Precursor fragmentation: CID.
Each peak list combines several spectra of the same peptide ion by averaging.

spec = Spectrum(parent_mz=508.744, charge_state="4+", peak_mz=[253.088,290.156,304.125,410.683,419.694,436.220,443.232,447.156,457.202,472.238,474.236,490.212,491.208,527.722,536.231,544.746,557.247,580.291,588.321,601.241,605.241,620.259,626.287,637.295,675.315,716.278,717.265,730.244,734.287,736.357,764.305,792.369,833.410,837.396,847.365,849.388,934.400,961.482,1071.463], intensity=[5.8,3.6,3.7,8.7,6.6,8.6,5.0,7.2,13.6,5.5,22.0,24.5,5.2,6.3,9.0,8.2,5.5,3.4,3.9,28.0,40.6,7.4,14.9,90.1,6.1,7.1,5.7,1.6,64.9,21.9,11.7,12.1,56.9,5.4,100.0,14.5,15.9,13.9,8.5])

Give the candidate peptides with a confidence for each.
NHPDHYLGHQPVYNANR
P(correct): 99%

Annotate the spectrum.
[(637.295, "y5"), (833.410, "y7"), (601.241, "b5"), (474.236, "y4"), (736.357, "y6"), (934.400, "b8"), (626.287, "internal-PDHYL"), (961.482, "y8"), (457.202, "y4-NH3"), (764.305, "b6"), (536.231, "b9++"), (436.220, "internal-LGHQ"), (1071.463, "b9"), (620.259, "y5-NH3"), (447.156, "b4-NH3"), (527.722, "b9-NH3++"), (253.088, "internal-DH")]

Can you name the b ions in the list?
b5, b6, b8 and b9.